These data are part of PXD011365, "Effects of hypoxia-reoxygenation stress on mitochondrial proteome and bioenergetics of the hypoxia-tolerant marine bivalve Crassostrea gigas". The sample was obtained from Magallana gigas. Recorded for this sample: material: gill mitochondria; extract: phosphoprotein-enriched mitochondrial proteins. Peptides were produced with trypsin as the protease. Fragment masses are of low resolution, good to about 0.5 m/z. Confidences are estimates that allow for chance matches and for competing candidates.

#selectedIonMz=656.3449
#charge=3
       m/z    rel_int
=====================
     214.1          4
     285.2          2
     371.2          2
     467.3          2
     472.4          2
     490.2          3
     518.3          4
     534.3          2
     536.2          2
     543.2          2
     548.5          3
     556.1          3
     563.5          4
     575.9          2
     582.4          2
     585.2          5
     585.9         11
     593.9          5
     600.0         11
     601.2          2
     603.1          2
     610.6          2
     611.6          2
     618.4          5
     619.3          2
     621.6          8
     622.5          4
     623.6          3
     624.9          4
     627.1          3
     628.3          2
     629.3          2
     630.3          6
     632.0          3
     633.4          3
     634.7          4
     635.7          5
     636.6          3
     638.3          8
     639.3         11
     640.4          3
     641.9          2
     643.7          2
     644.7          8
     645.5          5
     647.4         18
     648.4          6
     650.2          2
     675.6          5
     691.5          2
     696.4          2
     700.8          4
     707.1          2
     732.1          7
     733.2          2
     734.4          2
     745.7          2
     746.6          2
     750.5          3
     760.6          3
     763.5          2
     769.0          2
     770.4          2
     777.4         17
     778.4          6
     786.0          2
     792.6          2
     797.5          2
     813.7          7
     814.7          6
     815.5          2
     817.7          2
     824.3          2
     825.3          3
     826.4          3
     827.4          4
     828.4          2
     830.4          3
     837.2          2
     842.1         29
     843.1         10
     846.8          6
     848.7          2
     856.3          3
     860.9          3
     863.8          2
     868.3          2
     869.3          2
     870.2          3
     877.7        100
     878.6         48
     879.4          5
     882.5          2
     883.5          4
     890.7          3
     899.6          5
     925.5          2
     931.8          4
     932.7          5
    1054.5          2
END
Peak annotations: b(2) (214.1), b(3) (285.2), y(14)²⁺ (842.1), y(15)²⁺ (877.7)
Ranked matches:
* NVAGYISHPINQFHLTR | confident, 99%
Calculated mass: 1966.0173 Da; Error: -2.3 ppm; Bond coverage: 2 of 16; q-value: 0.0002; Order not shown by the fragments: N1-V2, G4-R17